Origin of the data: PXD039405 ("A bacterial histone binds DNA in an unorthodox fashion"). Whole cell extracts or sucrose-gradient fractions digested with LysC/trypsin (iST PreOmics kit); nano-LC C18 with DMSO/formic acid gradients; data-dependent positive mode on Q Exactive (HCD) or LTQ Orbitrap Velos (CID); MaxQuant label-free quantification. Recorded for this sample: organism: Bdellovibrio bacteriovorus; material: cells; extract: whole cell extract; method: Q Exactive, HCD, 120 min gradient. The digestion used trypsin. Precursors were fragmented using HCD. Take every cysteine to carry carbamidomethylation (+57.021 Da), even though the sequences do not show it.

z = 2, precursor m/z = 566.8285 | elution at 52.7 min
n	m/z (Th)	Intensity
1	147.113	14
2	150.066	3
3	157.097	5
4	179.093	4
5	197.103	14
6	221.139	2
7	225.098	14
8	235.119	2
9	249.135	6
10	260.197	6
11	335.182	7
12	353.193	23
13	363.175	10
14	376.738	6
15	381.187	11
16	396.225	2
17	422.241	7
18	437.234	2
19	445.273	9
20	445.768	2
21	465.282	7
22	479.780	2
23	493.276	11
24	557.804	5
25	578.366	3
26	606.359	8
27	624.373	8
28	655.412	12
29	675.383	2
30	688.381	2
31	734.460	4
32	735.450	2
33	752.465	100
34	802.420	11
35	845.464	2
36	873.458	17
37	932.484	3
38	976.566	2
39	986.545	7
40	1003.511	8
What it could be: {"GVSHPPINALK": "confident"}
Calculated monoisotopic mass: 1131.6400 Da
Error: +2.1 ppm
Intensity explained: 83%
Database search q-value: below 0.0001
Residues the ladder does not order: G1-V2, S3-H4, P6-I7
Assigned peaks: y1 at 147.113, y2 at 260.197, y4 at 445.273, y6 at 655.412, y7 at 752.465, y7²⁺ at 376.738, y9 at 976.566, b2 at 157.097, b4 at 381.187, b7 at 688.381, b8 at 802.420, b9 at 873.458, b9²⁺ at 437.234, b10 at 986.545, y7-NH3 at 735.450, y9-H2O²⁺ at 479.780, b4-H2O at 363.175, a4 at 353.193, a9 at 845.464, int. SH-CO at 197.103, int. SH at 225.098, int. HP at 235.119, int. PINA at 396.225, int. PPIN at 422.241, int. PPINA at 493.276, int. PPINAL at 606.359